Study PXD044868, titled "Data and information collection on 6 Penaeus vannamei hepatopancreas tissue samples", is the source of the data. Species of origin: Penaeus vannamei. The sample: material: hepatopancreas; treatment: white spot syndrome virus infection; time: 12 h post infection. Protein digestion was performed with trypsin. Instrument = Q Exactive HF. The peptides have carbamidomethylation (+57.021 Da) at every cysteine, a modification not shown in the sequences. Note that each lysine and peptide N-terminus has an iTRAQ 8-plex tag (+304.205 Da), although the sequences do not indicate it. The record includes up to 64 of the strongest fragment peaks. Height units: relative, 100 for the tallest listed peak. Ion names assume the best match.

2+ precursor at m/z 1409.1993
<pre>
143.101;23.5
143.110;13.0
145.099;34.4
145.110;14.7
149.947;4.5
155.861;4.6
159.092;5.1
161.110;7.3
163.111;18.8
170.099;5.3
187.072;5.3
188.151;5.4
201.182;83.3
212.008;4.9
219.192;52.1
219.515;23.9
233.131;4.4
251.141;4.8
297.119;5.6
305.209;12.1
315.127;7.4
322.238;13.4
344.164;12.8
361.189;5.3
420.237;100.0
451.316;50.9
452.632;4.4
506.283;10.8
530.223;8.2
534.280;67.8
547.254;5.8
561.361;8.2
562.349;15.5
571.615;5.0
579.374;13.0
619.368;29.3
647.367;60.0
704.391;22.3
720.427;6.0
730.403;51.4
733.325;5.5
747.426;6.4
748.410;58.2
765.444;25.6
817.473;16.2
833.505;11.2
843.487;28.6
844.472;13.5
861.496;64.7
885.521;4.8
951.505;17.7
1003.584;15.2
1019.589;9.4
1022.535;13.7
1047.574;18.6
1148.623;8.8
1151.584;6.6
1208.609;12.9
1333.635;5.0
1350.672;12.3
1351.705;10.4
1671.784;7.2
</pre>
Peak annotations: 451.316 is y1; 579.374 is y2; 765.444 is y4; 951.505 is y6; 1022.535 is y7; 1151.584 is y8; 1208.609 is y9; 420.237 is b1; 534.280 is b2; 647.367 is b3; 748.410 is b4; 861.496 is b5; 1047.574 is b6; 1148.623 is b7; 1350.672 is b9; 561.361 is y2-H2O; 562.349 is y2-NH3; 747.426 is y4-H2O; 730.403 is b4-H2O; 843.487 is b5-H2O; 844.472 is b5-NH3; 1333.635 is b9-NH3; 506.283 is a2; 619.368 is a3; 833.505 is a5; 187.072 is internal GE; 297.119 is internal QGE-H2O; 315.127 is internal QGE; 159.092 is imm W; 305.209 is cleaved tag
Shortlist:
1. DNLTLWTSDMQGEAGEGEQK 99%
PTMs: only the fixed ones | Elemental formula: C105[13C]14H189N31[15N]2O43S | Calculated mass: 2816.3748 Da | Mass error: +3.3 ppm | Explained intensity: 62% | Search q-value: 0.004 | Neutral mass: 2816.384 Da | Stretches of unproven order: S8-D9, M10-Q11, G15-E16, G17-E18